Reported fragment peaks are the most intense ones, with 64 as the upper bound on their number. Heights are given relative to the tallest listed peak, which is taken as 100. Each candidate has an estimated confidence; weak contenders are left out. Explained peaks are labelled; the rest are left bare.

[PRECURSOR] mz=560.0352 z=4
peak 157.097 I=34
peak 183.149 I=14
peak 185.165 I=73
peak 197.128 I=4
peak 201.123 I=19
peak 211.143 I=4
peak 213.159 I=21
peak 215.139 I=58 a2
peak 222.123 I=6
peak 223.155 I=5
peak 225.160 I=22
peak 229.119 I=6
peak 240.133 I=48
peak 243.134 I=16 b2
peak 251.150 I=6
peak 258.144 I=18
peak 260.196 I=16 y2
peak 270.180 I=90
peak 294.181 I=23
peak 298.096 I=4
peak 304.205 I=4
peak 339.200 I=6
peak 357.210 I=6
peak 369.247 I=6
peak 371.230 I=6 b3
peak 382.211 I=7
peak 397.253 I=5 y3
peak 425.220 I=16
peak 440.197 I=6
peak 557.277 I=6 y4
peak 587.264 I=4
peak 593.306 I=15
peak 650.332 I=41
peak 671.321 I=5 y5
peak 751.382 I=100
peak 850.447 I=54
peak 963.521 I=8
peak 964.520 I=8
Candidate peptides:
1) IEKVEILRDFYC(cam)NC(cam)HIK - 0.90
Formula: C99H157N27O28S2
Monoisotopic mass: 2236.1133 Da
Share of listed intensity explained: 14%
Precursor neutral mass: 2236.112 Da
Stretches of unproven order: I1-E2, V4-C12, I16-K17
Further peaks fit a co-eluting peptide: GVIVTGPAMFK (2+), giving b2 157.097, b3 270.180, y2 294.181, b4 369.247, y3 425.220, y5 593.306, y6 650.332, y7 751.382, y8 850.447

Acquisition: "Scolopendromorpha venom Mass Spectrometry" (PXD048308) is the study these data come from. Whole venoms from individual scolopendromorph centipedes were digested with trypsin and analysed by LC-MS/MS to characterise venom protein composition. Each individual venom sample was injected in technical triplicate, with spiked E. coli protein standards for label-free quantification. Sample details: organism: Hemiscolopendra marginata; material: whole venom; extract: tryptic digest with spiked E. coli protein standards. Proteolytic enzyme: trypsin. Data were collected on Q Exactive HF.